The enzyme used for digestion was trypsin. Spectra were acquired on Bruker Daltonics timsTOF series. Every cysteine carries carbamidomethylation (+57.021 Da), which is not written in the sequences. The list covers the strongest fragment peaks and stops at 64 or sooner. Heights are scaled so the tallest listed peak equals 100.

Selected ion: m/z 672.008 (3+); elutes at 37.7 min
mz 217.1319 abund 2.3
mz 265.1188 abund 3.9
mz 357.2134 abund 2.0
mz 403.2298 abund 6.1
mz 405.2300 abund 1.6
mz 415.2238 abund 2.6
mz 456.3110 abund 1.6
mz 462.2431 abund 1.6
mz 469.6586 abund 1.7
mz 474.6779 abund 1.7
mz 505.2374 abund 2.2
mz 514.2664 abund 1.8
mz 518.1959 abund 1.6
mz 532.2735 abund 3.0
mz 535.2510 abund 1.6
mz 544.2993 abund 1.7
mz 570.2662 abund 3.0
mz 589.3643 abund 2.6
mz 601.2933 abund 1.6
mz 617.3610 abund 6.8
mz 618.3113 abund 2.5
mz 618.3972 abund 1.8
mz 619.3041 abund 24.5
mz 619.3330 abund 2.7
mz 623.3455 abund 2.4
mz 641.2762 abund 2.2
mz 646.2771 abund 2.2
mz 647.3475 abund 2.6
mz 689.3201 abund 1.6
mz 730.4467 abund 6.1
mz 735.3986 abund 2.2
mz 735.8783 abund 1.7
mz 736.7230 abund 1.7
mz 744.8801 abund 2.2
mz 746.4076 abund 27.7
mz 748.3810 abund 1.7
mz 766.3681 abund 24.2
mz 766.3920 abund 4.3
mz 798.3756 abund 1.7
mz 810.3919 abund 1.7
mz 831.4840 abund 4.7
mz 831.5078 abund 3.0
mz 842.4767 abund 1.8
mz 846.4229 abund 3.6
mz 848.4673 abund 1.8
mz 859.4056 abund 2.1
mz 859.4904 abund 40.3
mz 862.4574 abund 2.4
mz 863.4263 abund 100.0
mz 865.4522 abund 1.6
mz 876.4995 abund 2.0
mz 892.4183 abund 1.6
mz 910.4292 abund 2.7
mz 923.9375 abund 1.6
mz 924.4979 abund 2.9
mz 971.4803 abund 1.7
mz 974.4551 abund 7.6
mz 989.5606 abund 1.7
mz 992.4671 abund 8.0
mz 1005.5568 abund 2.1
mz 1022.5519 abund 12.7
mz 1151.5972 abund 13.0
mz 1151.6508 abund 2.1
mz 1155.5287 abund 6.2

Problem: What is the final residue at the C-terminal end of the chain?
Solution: It is lysine (K).

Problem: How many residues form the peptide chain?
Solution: 17 amino acid residues.

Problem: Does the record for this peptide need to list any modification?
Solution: Negative.

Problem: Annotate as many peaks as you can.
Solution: 403.2298 y4 | 532.2735 y5 +E | 619.3041 y6 +S | 766.3681 y7 +F | 863.4263 y8 +P | 992.4671 y9 +E | 1155.5287 y10 +Y | 617.3610 b5 | 746.4076 b6 +E | 859.4904 b7 +I | 1022.5519 b8 +Y | 1151.5972 b9 +E | 514.2664 y5-18 | 601.2933 y6-18 | 974.4551 y9-18

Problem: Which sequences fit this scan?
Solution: KIEFVEIYEPFSEGQAK - 99%

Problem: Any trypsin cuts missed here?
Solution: Missed sites: 1, after K1.

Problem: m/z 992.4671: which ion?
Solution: The ion y9 gives the peak at m/z 992.4671; it corresponds to the last 9 residues (EPFSEGQAK), charge 1+.